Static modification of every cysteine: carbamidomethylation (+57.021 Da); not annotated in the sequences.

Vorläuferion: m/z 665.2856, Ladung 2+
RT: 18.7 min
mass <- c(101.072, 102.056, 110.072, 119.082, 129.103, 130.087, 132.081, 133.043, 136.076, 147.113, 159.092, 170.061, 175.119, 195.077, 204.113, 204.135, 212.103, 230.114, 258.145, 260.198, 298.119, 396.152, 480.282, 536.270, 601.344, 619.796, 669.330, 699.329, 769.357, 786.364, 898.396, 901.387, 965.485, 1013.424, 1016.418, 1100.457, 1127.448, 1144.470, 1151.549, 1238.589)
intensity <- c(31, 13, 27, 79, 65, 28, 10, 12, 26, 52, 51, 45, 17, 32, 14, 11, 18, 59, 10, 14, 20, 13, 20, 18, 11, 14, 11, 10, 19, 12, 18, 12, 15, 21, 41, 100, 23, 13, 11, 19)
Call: TQSDECEGYIK
How sure: confident
PTMs: only the fixed ones; Molecular formula: C54H84N14O23S; Intensity explained: 48%; Bonds covered: 7 of 10; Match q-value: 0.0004; Precursor neutral mass: 1328.557 Da; Order taken from the database: T1-Q2, C6-E7, G8-Y9
Peak identities: 101.072: imm. Q, 102.056: imm. E, 129.103: y1-H2O, 130.087: y1-NH3, 133.043: imm. C(cam), 136.076: imm. Y, 147.113: y1, 212.103: b2-H2O, 230.114: b2, 260.198: y2, 480.282: y4, 769.357: y6, 898.396: y7, 1013.424: y8, 1100.457: y9

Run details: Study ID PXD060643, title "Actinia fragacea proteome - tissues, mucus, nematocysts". Organism of origin: Actinia fragacea. Conditions of this sample: extract: SDT buffer protein extract, trypsin digest. Peptides were produced with trypsin as the protease. These are HCD spectra acquired on Q Exactive HF.